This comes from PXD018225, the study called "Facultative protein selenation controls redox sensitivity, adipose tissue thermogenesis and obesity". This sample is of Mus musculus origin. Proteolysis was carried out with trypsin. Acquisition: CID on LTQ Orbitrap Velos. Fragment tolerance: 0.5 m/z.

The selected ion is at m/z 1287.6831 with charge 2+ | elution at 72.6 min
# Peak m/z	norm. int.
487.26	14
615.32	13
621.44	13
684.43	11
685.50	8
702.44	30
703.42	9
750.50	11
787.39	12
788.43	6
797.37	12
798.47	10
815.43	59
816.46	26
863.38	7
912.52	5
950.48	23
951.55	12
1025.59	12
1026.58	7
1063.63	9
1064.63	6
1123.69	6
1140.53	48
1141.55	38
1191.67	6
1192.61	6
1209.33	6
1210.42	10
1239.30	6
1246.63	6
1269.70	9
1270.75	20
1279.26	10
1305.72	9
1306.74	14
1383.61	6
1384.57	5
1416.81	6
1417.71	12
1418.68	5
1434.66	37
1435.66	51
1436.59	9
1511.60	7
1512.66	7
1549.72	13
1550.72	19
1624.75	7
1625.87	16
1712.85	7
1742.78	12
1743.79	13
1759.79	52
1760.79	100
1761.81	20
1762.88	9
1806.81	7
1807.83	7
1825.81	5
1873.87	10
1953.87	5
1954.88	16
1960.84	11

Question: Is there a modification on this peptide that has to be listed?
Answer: Yes, the peptide is modified: a TMT 6/10/11-plex tag on the N-terminus and a TMT 6/10/11-plex tag on K18.

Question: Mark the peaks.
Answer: y3 621.44, y4 750.50, y5 863.38, y6 950.48, y7 1063.63, y8 1191.67, y9 1305.72, y10 1434.66, y11 1549.72, y13 1759.79, b2 487.26, b3 615.32, b4 702.44, b5 815.43, b6 912.52, b7 1025.59, b8 1140.53, b9 1269.70, b10 1383.61, b11 1511.60, b12 1624.75, b15 1953.87, y10-H2O 1416.81, y10-NH3 1417.71, y13-NH3 1742.78, b4-H2O 684.43, b5-H2O 797.37, b8-NH3 1123.69, b14-H2O 1806.81, a5 787.39, b4 iso1 703.42, b5 iso1 816.46, y6 iso1 951.55, b7 iso1 1026.58, y7 iso1 1064.63, b8 iso1 1141.55, b10 iso1 1384.57, y10-NH3 iso1 1418.68, b11 iso1 1512.66, y13-NH3 iso1 1743.79

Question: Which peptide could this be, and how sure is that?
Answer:
1. (tmt)-QEQSLPIDENQLSLEMNK(tmt) - secure

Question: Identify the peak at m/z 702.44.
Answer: Assignment for m/z 702.44: b4, i.e. the first 4 residues (QEQS), charge 1+.

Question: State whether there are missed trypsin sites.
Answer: The peptide contains none.

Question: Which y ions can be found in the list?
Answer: y3, y4, y5, y6, y7, y8, y9, y10, y11 and y13.